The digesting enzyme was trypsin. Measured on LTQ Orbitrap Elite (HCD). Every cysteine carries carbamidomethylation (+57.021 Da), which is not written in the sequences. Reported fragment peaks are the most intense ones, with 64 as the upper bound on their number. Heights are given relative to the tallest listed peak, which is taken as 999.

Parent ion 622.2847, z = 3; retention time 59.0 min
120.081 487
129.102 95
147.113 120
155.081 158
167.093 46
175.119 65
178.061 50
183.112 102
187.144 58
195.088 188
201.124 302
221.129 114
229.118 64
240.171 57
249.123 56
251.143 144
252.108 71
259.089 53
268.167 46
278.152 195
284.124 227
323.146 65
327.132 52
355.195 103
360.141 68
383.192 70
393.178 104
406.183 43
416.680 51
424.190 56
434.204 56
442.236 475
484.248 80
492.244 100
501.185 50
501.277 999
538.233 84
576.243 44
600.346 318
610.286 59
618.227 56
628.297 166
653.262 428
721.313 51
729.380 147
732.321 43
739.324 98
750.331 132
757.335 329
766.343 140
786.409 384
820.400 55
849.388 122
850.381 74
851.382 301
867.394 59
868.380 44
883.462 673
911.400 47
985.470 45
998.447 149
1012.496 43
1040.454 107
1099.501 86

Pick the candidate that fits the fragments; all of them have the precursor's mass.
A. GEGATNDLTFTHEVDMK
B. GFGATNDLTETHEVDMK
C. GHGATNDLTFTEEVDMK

The peptide is GHGATNDLTFTEEVDMK (C).

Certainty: 0.99
Peak labels:
120.081 imm(F)
129.102 y1-H2O
147.113 y1
167.093 a2
195.088 b2
252.108 b3
278.152 y2
323.146 b4
327.132 b7++
360.141 int TEE
393.178 y3
406.183 b5-H2O
424.190 b5
434.204 b9++
492.244 y4
538.233 b6
653.262 b7
732.321 y6-H2O
750.331 y6
766.343 b8
849.388 b9-H2O
850.381 b9-NH3
851.382 y7
867.394 b9
998.447 y8
1099.501 y9